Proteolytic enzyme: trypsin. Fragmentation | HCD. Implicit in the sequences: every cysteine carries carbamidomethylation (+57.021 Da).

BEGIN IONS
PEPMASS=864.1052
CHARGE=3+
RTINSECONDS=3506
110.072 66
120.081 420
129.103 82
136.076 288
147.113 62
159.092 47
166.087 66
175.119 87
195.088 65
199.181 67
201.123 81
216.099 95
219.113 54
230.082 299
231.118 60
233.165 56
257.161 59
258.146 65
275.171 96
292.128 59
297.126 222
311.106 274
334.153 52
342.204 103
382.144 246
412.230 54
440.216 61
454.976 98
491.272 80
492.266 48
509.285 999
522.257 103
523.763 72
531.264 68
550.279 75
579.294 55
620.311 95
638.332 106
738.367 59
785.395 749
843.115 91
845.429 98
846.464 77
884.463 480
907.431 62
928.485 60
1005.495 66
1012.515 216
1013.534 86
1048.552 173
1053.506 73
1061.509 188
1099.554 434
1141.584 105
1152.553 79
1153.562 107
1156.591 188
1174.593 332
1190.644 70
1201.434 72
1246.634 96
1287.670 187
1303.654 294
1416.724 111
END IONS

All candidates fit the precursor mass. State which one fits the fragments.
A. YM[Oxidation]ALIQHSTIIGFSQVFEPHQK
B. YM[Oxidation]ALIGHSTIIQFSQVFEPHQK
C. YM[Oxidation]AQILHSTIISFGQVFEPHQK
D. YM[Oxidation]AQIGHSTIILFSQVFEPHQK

The answer is YM[Oxidation]ALIQHSTIIGFSQVFEPHQK, option A. Matched b and y ions per candidate: 20 for A, 14 for B, 16 for C and 13 for D.

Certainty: secure
Marked peaks:
- 509.285: y4
- 785.395: y6
- 884.463: y7
- 1099.554: y9
- 120.081: imm F
- 1174.593: b10
- 1303.654: y11
- 136.076: imm Y
- 311.106: b2
- 382.144: b3
- 1012.515: y8
- 1061.509: b9
- 1156.591: b10-H2O
- 1287.670: b11
- 1048.552: y18²⁺
- 1416.724: y12
- 638.332: y5
- 522.257: b9-H2O²⁺
- 845.429: b15-NH3²⁺
- 1246.634: y10
- 275.171: y2
- 216.099: internal SQ
- 620.311: y5-H2O
- 129.103: y1-H2O
- 491.272: y4-H2O
- 550.279: y9²⁺
- 531.264: b9²⁺
- 110.072: imm H
- 258.146: y2-NH3
- 147.113: y1
- 292.128: internal GFS
- 257.161: y2-H2O
- 579.294: b10-NH3²⁺
- 412.230: y3